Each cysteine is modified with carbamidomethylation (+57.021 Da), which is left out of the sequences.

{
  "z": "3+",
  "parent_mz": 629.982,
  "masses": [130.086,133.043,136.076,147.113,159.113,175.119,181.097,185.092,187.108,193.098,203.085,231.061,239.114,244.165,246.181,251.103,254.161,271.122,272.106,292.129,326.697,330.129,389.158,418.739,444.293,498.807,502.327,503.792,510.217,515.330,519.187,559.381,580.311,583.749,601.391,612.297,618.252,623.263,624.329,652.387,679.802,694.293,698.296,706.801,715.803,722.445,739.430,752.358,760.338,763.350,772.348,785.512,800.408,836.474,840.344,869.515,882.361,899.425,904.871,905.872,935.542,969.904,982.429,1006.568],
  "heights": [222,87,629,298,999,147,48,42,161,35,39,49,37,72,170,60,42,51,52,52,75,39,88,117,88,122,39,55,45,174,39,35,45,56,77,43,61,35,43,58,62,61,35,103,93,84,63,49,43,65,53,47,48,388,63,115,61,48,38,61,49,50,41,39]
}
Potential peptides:
  CKDDVYTHFYTLVVK (prob. 99%)
PTMs: only the fixed ones
Molecular formula: C87H130N20O25S
Theoretical neutral mass: 1886.9237 Da
Share of listed intensity explained: 39%
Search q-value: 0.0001
Residues the ladder does not order: C1-K2, Y6-T7
Matched peaks: 130.086 y1-NH3; 133.043 a1; 136.076 Imm-Y; 147.113 y1; 246.181 y2; 271.122 b2-H2O; 272.106 b2-NH3; 330.129 internal DDV; 503.792 y8²⁺; 510.217 b8²⁺; 519.187 b4; 559.381 y5; 583.749 b9²⁺; 618.252 b5; 706.801 b11-H2O²⁺; 715.803 b11²⁺; 722.445 y6; 763.350 b12-H2O²⁺; 772.348 b12²⁺; 800.408 y13²⁺; 869.515 y7; 882.361 b7; 1006.568 y8

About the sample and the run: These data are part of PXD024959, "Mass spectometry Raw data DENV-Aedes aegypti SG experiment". Species in the dataset: Aedes aegypti and Dengue virus. The study looks for Aedes aegypti salivary gland proteins that bind dengue virus particles. Sucrose-purified DENV2 virions were incubated with or without salivary gland extract, re-purified on a sucrose gradient and analysed by LC-MS/MS in three biological replicates. Candidate binders were then tested by RNAi in cells and mosquitoes. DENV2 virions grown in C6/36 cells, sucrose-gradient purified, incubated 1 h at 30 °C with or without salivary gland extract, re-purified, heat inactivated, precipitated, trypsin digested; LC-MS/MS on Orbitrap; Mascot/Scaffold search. The digestion used trypsin.